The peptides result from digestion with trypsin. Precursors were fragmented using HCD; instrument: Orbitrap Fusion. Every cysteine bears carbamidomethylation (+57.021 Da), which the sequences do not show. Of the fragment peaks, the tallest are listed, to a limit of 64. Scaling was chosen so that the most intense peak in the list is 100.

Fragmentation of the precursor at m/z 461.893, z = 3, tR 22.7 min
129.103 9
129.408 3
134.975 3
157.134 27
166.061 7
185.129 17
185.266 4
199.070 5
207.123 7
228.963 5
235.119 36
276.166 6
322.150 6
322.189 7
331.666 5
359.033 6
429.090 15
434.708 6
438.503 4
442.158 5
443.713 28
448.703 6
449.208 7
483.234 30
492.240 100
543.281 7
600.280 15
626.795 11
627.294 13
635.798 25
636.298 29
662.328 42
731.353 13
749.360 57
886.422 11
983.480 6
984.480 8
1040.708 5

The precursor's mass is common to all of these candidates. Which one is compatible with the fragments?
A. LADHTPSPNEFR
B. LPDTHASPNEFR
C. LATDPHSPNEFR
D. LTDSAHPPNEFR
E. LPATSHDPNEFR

C fits best. Compare the matched b and y ions: 7 for A, 5 for B, 11 for C, 4 for D and 4 for E.

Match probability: 99%
Fragment ions:
  322.189 y2 +FR
  662.328 y5 +PNE
  331.666 y5++
  749.360 y6 +S
  886.422 y7 +H
  443.713 y7++
  983.480 y8 +P
  492.240 y8++
  600.280 y10++ +TD
  635.798 y11++ +A
  185.129 b2 +LA
  731.353 y6-H2O
  434.708 y7-H2O++
  483.234 y8-H2O++
  626.795 y11-H2O++
  157.134 a2
  207.123 internal PH-CO
  235.119 internal PH
  322.150 internal PHS
  627.294 y11-H2O++ M+1
  636.298 y11++ M+1